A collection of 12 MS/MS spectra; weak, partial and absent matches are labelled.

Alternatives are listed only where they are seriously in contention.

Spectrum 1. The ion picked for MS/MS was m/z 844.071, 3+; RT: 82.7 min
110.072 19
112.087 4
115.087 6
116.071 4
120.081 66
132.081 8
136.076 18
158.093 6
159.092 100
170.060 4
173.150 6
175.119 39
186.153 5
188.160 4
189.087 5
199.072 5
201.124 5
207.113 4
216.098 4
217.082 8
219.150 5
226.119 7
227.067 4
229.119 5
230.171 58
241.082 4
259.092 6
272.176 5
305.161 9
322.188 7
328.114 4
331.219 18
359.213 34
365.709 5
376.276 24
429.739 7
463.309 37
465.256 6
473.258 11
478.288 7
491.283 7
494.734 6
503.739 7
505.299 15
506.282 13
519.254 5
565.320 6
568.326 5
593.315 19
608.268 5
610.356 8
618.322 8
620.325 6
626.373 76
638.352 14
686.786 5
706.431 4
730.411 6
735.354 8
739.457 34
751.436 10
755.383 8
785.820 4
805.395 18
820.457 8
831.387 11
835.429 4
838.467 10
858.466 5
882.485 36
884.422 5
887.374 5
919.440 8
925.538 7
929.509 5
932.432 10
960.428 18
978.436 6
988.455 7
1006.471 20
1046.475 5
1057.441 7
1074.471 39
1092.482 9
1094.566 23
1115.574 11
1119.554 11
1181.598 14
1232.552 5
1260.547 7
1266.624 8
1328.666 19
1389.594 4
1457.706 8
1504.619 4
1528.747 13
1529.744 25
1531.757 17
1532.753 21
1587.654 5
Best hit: none found

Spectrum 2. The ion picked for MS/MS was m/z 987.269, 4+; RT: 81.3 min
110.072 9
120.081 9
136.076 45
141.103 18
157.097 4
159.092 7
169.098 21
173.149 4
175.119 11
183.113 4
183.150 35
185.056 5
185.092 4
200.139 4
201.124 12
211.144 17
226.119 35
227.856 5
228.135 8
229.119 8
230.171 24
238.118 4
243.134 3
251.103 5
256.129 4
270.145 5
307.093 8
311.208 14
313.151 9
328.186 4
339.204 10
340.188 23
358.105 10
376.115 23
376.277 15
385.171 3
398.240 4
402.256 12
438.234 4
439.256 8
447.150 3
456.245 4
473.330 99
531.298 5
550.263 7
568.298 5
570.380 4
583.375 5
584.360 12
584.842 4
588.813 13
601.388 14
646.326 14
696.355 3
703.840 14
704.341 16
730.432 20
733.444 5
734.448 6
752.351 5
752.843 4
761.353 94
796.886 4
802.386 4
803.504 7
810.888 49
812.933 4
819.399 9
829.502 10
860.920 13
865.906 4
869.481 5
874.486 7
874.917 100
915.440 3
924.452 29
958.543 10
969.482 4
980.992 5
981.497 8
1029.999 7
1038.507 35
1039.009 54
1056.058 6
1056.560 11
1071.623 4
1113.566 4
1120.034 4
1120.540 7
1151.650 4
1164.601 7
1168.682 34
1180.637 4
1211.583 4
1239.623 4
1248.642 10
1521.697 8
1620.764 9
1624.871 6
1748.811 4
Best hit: [+229.1629]-TK[+229.1629]DEEDDDDVQVIDYLSPAGLPIEVEQPK[+229.1629] selected as M+1
Conf.: 99%
Chemical formula: C165[13C]12H281N36[15N]3O61
Peak annotations:
376.277	y1
473.330	y2
601.388	y3
730.432	y4
829.502	y5
958.543	y6
1071.623	y7
1168.682	y8
584.842	y8²⁺
803.504	b3
402.256	b3²⁺
531.298	b5²⁺
588.813	b6²⁺
646.326	b7²⁺
703.840	b8²⁺
1521.697	b9
761.353	b9²⁺
1620.764	b10
810.888	b10²⁺
1748.811	b11
874.917	b11²⁺
924.452	b12²⁺
980.992	b13²⁺
1038.507	b14²⁺
1120.034	b15²⁺
583.375	y3-H2O
584.360	y3-NH3
1151.650	y8-NH3
752.351	b9-H2O²⁺
752.843	b9-NH3²⁺
865.906	b11-H2O²⁺
915.440	b12-H2O²⁺
1029.999	b14-NH3²⁺
1211.583	b17-NH3²⁺
141.103	internal PA-CO
157.097	internal SP-CO
169.098	internal PA
183.113	internal LS-H2O
183.150	internal LP-CO
185.092	internal SP
200.139	internal VQ-CO
201.124	internal LS
211.144	internal LP
226.119	internal QP
228.135	internal VQ
229.119	internal ID
238.118	internal SPA-H2O
243.134	internal IE
256.129	internal SPA
313.151	internal SPAG
328.186	internal VID
339.204	internal PAGL
340.188	internal PIE
439.256	internal PIEV
456.245	internal QVID
568.298	internal PIEVE
696.355	internal PIEVEQ
136.076	Y immonium
230.171	whole tag
704.341	b8²⁺ isotope
981.497	b13²⁺ isotope
1039.009	b14²⁺ isotope
1120.540	b15²⁺ isotope

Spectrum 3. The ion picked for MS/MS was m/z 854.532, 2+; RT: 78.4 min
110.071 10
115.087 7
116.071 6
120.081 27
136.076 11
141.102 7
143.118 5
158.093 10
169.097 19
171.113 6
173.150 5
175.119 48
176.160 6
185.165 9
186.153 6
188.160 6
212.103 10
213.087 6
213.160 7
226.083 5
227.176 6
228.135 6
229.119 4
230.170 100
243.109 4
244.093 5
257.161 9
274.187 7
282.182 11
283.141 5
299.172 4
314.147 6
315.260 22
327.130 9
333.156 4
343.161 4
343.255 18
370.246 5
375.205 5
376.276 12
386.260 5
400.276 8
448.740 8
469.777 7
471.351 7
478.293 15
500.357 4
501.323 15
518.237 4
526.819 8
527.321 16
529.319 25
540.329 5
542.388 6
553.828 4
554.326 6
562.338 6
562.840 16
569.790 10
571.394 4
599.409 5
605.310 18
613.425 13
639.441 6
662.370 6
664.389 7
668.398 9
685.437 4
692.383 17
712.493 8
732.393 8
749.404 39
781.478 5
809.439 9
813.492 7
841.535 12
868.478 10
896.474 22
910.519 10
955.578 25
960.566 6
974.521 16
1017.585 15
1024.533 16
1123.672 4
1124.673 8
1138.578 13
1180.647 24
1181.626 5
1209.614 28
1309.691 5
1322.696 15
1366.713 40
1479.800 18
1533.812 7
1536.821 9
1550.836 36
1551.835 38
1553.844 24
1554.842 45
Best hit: IK[+229.1629]AAVENPAIIVAGL
Conf.: 75%
Peak annotations:
471.351	b2
542.388	b3
613.425	b4
712.493	b5
841.535	b6
955.578	b7
478.293	b7²⁺
526.819	b8²⁺
1123.672	b9
562.338	b9²⁺
171.113	y2-H2O
469.777	b7-NH3²⁺
553.828	b9-NH3²⁺
230.170	whole tag

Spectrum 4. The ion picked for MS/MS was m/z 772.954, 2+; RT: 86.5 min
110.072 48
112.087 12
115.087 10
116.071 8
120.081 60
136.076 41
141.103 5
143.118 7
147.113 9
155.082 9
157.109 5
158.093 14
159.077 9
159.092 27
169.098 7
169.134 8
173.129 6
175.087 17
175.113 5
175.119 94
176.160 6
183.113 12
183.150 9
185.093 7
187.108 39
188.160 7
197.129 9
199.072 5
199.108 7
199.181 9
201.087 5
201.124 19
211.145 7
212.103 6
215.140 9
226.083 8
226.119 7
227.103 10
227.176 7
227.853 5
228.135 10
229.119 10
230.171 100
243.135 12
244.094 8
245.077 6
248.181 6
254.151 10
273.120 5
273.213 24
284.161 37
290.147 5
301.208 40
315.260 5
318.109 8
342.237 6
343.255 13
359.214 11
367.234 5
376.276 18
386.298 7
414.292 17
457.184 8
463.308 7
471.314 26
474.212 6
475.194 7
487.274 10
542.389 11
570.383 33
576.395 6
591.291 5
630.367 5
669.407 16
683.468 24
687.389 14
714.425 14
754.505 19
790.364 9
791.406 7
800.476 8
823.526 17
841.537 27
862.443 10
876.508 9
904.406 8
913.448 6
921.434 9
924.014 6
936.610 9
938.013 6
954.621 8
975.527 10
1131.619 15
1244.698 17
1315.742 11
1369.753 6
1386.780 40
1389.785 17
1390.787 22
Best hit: [+229.1629]-ALGVLASLVW[+15.9949]DR
Conf.: 75%
Peak annotations:
175.119	y1
290.147	y2
591.291	y4
791.406	y6
862.443	y7
975.527	y8
1131.619	y10
1244.698	y11
301.208	b1
414.292	b2
471.314	b3
570.383	b4
683.468	b5
754.505	b6
841.537	b7
954.621	b8
157.109	y1-H2O
158.093	y1-NH3
273.120	y2-NH3
474.212	y3-H2O
475.194	y3-NH3
823.526	b7-H2O
936.610	b8-H2O
273.213	a1
386.298	a2
542.389	a4
112.087	R-NH3 immonium
159.092	W immonium
230.171	whole tag

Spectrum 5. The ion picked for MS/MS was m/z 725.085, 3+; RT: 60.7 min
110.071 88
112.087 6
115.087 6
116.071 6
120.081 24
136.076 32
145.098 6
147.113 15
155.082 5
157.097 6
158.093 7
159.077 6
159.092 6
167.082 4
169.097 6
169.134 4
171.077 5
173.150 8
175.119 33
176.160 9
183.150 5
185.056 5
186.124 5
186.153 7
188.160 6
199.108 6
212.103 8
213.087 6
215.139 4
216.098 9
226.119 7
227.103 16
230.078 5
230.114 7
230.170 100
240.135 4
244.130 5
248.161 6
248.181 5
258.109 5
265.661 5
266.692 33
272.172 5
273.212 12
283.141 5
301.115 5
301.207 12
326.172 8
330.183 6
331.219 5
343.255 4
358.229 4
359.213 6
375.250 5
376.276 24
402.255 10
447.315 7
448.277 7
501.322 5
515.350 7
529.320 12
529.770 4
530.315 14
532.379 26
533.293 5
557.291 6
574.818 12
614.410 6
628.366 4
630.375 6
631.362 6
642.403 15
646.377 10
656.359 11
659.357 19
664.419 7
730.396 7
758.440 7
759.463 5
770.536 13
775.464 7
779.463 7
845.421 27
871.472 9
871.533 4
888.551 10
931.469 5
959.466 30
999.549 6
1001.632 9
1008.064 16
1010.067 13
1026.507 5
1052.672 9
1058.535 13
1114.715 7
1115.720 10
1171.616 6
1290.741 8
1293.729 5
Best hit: [+229.1629]-ATQEADNVLIIQDK[+229.1629]R selected as M+1
Conf.: 99%
Chemical formula: C88[13C]8H164N24[15N]2O30 | Protein: Mitochondrial DNA helicase (mtDNA-helicase, Q9VL76)
Peak annotations:
175.119	y1
532.379	y2
266.692	y2²⁺
775.464	y4
888.551	y5
1001.632	y6
501.322	y6²⁺
1114.715	y7
664.419	y9²⁺
301.207	b1
402.255	b2
530.315	b3
659.357	b4
730.396	b5
845.421	b6
959.466	b7
1058.535	b8
1171.616	b9
158.093	y1-NH3
515.350	y2-NH3
630.375	y3-NH3
758.440	y4-NH3
273.212	a1
631.362	a4
931.469	a7
301.115	internal ADN
112.087	R-NH3 immonium
230.170	whole tag
1115.720	y7 isotope

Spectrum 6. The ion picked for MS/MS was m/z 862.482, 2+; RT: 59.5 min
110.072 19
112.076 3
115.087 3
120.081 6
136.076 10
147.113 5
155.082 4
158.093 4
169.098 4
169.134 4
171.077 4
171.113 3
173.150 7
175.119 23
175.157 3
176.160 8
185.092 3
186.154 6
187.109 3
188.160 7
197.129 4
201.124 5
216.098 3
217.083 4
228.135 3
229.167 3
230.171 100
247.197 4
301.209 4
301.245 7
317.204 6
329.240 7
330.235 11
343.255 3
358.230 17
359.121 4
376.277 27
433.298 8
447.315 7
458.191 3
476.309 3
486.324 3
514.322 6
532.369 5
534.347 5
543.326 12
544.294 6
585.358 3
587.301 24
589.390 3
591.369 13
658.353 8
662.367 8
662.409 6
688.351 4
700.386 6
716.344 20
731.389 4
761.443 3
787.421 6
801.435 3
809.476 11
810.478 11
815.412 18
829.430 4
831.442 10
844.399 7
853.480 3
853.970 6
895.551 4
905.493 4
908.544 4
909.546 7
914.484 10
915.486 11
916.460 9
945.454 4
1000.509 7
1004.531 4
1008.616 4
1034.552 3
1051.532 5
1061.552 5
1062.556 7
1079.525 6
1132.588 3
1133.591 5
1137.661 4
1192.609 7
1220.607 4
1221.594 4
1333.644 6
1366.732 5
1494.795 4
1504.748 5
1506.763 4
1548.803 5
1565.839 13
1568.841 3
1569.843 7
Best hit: [+229.1629]-QNDEVVFAGSAK[+229.1629] selected as M+1
Conf.: 90%
Chemical formula: C70[13C]8H125N17[15N]2O24 | Protein: Uncharacterized protein, isoform A (Dmel\CG14881, Q9VEV6)
Peak annotations:
376.277	y1
447.315	y2
534.347	y3
591.369	y4
662.409	y5
809.476	y6
908.544	y7
358.230	b1
587.301	b3
716.344	b4
815.412	b5
914.484	b6
1061.552	b7
1132.588	b8
330.235	a1
688.351	a4
787.421	a5
216.098	internal AGS
359.121	internal NDE
458.191	internal NDEV
120.081	F immonium
230.171	whole tag
810.478	y6 isotope
909.546	y7 isotope
915.486	b6 isotope
1062.556	b7 isotope
1133.591	b8 isotope

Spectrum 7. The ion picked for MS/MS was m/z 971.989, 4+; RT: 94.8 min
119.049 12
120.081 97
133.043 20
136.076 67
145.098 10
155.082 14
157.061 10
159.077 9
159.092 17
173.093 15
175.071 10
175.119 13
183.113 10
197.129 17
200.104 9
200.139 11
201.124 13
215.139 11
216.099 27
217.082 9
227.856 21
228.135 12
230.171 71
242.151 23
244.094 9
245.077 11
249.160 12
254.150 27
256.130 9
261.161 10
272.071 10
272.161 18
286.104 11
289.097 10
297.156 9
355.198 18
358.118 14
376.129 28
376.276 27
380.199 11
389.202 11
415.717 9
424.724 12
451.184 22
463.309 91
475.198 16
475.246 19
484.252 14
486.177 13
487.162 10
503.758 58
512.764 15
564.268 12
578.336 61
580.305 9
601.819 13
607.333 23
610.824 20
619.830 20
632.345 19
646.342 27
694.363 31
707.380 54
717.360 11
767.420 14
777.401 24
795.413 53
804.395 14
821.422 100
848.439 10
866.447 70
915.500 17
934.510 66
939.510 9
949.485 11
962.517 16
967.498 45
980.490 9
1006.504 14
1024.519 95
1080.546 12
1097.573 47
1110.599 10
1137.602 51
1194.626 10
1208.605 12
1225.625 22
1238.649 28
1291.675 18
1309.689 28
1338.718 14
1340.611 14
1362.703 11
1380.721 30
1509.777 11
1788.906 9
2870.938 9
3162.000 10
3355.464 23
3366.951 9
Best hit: [+229.1629]-TFESTATGLTAAQC[+57.0215]SQVLSSEFLQYLNEDSK[+229.1629] selected as M+1
Conf.: 98%
Chemical formula: C163[13C]8H269N39[15N]2O59S | Protein: Mitochondrial nucleoid factor 1 (Dmel\CG46459, A0A6H2EGA2)
Peak annotations:
376.276	y1
463.309	y2
578.336	y3
707.380	y4
821.422	y5
934.510	y6
1097.573	y7
1225.625	y8
1338.718	y9
1788.906	y13
607.333	b3
694.363	b4
795.413	b5
866.447	b6
967.498	b7
1024.519	b8
1137.602	b9
1238.649	b10
1309.689	b11
1380.721	b12
804.395	y5-NH3
1080.546	y7-NH3
1208.605	y8-NH3
777.401	b5-H2O
848.439	b6-H2O
949.485	b7-H2O
1006.504	b8-H2O
1291.675	b11-H2O
1362.703	b12-H2O
767.420	a5
145.098	internal TA-CO
155.082	internal TA-H2O
157.061	internal SS-H2O
159.077	internal TG
173.093	internal TA
175.071	internal SS
183.113	internal LS-H2O
197.129	internal LT-H2O
200.104	internal AQ
200.139	internal QV-CO
201.124	internal LS
215.139	internal LT
216.099	internal SQ
217.082	internal ES
228.135	internal QV
242.151	internal LQ
244.094	internal NE
245.077	internal ED
254.150	internal TGL-H2O
261.161	internal FL
272.161	internal TGL
289.097	internal QC[+57.0215]
358.118	internal QC[+57.0215]S-H2O
376.129	internal QC[+57.0215]S
451.184	internal SSEF
475.198	internal C[+57.0215]SQV
120.081	F immonium
133.043	C(cam) immonium
136.076	Y immonium
230.171	whole tag

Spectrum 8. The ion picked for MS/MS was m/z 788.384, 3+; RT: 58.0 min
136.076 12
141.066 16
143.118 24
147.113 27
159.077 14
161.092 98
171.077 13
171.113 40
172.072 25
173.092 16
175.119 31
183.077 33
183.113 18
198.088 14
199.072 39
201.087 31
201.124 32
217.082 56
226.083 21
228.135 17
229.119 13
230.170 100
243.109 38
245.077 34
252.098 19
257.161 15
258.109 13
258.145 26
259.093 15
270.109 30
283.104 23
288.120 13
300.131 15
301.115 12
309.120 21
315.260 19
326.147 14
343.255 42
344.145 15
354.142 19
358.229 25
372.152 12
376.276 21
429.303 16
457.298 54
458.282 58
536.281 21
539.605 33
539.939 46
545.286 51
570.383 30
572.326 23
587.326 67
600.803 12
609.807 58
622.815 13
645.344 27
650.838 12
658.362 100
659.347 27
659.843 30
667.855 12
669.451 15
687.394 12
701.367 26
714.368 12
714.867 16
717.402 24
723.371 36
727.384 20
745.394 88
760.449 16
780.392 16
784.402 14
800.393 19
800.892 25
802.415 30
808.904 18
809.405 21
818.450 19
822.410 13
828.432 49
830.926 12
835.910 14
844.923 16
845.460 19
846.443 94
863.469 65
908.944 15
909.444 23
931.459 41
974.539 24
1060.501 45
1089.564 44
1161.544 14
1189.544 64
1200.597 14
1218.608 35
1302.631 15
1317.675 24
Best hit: LDEASTK[+229.1629]DEVQNGAEASEVAA
Conf.: 99%
Chemical formula: C94[13C]4H160N25[15N]O41 | Protein: Anon1A4 (Df31, O16043)
Peak annotations:
161.092	y2
229.119	b2
974.539	b7
1089.564	b8
545.286	b8²⁺
1218.608	b9
609.807	b9²⁺
1317.675	b10
659.347	b10²⁺
723.371	b11²⁺
780.392	b12²⁺
808.904	b13²⁺
908.944	b15²⁺
536.281	b8-H2O²⁺
1200.597	b9-H2O
600.803	b9-H2O²⁺
714.368	b11-H2O²⁺
800.393	b13-NH3²⁺
835.910	b14-NH3²⁺
201.124	a2
243.109	internal NGA
258.109	internal GAE
270.109	internal EAS-H2O
288.120	internal EAS
300.131	internal QNG
344.145	internal DEV
372.152	internal NGAE
230.170	whole tag
659.843	b10²⁺ isotope
714.867	b11-H2O²⁺ isotope
800.892	b13-NH3²⁺ isotope
809.405	b13²⁺ isotope
909.444	b15²⁺ isotope

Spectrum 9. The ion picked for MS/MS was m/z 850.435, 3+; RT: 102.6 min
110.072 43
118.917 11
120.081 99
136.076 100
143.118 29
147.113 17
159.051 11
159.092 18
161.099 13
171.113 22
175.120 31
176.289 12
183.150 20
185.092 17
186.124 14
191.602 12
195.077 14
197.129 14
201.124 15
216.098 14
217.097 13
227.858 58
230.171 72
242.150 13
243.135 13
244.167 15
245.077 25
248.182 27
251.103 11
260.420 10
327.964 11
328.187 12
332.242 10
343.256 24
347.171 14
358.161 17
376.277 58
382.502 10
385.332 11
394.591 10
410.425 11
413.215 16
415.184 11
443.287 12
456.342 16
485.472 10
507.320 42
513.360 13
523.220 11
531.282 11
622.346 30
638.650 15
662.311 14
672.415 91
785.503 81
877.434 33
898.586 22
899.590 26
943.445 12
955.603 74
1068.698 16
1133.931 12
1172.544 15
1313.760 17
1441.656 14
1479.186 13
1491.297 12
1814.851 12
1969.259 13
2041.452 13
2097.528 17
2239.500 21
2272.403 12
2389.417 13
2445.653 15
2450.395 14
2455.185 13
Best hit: [+229.1629]-ILTDILGIEDYM[+15.9949]GDMDMK[+229.1629] selected as M+2
Conf.: 50%
Other possibilities: [+229.1629]-ILTDILGIEDYMGDM[+15.9949]DMK[+229.1629] selected as M+2 (prob. 45%)
Localization is not certain.
Protein: polyribonucleotide nucleotidyltransferase (PNPase, Q5U1D1)
Peak annotations, assuming the first:
376.277	y1
507.320	y2
622.346	y3
343.256	b1
456.342	b2
672.415	b4
785.503	b5
898.586	b6
955.603	b7
1068.698	b8
358.161	internal IED
415.184	internal GIED
136.076	Y immonium
230.171	whole tag
899.590	b6 isotope

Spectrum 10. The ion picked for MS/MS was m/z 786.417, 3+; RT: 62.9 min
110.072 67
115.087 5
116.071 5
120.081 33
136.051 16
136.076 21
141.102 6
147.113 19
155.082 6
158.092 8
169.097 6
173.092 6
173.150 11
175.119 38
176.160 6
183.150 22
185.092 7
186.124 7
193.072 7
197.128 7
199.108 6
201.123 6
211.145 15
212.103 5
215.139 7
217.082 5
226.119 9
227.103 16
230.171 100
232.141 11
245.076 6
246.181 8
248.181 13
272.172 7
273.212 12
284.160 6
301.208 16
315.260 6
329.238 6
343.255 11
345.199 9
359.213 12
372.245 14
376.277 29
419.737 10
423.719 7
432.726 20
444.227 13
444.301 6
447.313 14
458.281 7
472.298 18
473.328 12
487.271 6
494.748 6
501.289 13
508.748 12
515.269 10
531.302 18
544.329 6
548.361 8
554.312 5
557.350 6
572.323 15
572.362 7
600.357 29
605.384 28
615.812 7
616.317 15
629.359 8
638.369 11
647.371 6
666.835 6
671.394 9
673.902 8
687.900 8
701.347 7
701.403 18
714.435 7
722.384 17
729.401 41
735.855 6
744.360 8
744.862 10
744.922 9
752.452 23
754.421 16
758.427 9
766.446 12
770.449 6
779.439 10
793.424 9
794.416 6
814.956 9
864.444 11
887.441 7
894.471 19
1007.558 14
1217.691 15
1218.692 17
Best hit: [+229.1629]-ERQEDELTTSSVFGTAK[+229.1629] selected as M+1
Conf.: 98%
Chemical formula: C95[13C]8H168N24[15N]2O36 | Protein: Mitochondrial DNA helicase (mtDNA-helicase, Q9VL76)
Peak annotations:
376.277	y1
447.313	y2
548.361	y3
605.384	y4
752.452	y5
359.213	b1
887.441	b5
444.227	b5²⁺
508.748	b6²⁺
615.812	b8²⁺
701.347	b10-NH3²⁺
744.360	b11-H2O²⁺
744.862	b11-NH3²⁺
120.081	F immonium
230.171	whole tag
616.317	b8²⁺ isotope

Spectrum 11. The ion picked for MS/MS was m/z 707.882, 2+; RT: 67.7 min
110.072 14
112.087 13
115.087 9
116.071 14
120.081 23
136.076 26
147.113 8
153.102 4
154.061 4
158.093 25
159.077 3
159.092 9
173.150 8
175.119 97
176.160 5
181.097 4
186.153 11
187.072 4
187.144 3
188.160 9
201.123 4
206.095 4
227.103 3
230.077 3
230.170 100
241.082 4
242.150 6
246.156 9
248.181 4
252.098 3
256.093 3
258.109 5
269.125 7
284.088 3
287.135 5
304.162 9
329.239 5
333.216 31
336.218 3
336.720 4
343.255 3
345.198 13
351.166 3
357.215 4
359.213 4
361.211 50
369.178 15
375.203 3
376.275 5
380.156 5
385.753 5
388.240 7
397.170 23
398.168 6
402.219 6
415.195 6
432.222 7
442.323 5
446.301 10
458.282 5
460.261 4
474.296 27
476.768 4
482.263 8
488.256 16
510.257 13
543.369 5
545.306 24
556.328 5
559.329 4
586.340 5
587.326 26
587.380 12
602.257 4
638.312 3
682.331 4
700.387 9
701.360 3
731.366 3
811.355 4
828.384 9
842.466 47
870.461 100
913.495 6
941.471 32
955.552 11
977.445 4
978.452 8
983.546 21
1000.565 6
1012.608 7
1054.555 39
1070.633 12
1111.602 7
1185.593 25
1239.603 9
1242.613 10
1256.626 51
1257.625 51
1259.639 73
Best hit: [+229.1629]-MILD[-18.0106]GEIQER
Conf.: 90%
Chemical formula: C58[13C]4H104N15[15N]O19S
Peak annotations:
175.119	y1
304.162	y2
432.222	y3
545.306	y4
731.366	y6
828.384	y7
941.471	y8
1054.555	y9
361.211	b1
474.296	b2
587.380	b3
870.461	b6
983.546	b7
1111.602	b8
158.093	y1-NH3
287.135	y2-NH3
415.195	y3-NH3
811.355	y7-NH3
333.216	a1
446.301	a2
842.466	a6
955.552	a7
284.088	internal D[-18.0106]GE
397.170	internal LD[-18.0106]GE
112.087	R-NH3 immonium
230.170	whole tag

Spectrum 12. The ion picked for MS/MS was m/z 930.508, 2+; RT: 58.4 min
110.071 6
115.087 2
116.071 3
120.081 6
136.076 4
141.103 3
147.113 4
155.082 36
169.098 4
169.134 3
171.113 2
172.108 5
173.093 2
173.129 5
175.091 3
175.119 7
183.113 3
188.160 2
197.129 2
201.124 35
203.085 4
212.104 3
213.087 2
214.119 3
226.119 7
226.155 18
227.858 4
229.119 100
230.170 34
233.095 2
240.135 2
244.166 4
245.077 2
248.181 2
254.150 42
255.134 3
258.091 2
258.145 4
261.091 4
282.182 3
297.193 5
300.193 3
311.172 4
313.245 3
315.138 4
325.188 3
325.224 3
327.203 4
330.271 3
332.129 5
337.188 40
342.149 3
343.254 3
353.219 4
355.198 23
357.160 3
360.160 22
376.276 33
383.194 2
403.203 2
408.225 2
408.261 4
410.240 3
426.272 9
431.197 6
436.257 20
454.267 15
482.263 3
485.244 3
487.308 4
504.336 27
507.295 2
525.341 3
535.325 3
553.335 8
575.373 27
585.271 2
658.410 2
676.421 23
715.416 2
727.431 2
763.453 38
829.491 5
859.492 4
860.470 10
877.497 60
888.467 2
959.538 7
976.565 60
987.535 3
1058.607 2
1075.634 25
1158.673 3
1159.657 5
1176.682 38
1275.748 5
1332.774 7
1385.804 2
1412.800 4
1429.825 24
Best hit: VEMAPGVTVVNSTAQK[+229.1629]
Conf.: 99%
Chemical formula: C77[13C]4H139N20[15N]O26S | Protein: Large ribosomal subunit protein uL6 (RpL9, P50882)
Peak annotations:
376.276	y1
504.336	y2
575.373	y3
676.421	y4
763.453	y5
877.497	y6
976.565	y7
1075.634	y8
1176.682	y9
1275.748	y10
1332.774	y11
1429.825	y12
715.416	y12²⁺
229.119	b2
360.160	b3
431.197	b4
585.271	b6
487.308	y2-NH3
658.410	y4-H2O
859.492	y6-H2O
860.470	y6-NH3
959.538	y7-NH3
1058.607	y8-NH3
1158.673	y9-H2O
1159.657	y9-NH3
1412.800	y12-NH3
342.149	b3-H2O
201.124	a2
403.203	a4
141.103	internal AP-CO
155.082	internal PG
169.098	internal AP
173.093	internal TA
175.091	internal MA-CO
203.085	internal MA
214.119	internal VN
226.119	internal APG
233.095	internal EM-CO
240.135	internal GVT-H2O
254.150	internal PGV
258.145	internal GVT
261.091	internal EM
282.182	internal VTV-H2O
300.193	internal VTV
325.188	internal APGV
332.129	internal EMA
355.198	internal PGVT
357.160	internal MAPG
454.267	internal PGVTV
553.335	internal PGVTVV
230.170	whole tag

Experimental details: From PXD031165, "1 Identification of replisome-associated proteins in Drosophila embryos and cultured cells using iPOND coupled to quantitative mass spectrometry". The material is from Drosophila melanogaster. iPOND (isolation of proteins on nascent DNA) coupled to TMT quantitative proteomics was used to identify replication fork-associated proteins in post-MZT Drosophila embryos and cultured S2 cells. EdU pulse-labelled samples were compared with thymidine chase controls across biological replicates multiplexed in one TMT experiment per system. The proteins underwent trypsin digestion. Fragmentation method: HCD.